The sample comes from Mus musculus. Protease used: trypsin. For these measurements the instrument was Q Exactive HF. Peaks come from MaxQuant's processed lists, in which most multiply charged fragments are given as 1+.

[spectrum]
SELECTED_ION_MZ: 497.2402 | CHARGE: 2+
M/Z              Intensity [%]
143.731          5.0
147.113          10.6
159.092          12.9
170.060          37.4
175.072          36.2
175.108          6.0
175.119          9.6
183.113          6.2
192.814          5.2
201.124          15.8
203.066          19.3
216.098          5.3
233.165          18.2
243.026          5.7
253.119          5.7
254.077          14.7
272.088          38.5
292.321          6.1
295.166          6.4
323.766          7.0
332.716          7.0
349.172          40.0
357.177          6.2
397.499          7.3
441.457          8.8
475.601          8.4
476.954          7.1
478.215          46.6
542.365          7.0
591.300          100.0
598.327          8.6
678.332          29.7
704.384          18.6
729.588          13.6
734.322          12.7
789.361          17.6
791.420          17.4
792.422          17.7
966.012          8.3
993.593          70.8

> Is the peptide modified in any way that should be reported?
Negative.

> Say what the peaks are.
147.113 is y1+ +K; 349.172 is y3+ +SD; 478.215 is y4+ +E; 591.300 is y5+ +L; 704.384 is y6+ +L; 791.420 is y7+ +S; 203.066 is b2+ +DS; 272.088 is b3-H2O+; 175.072 is a2+; 183.113 is int. SL-H2O; 201.124 is int. SL; 792.422 is y7+ isotope

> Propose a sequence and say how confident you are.
- DSSLLESDK 0.99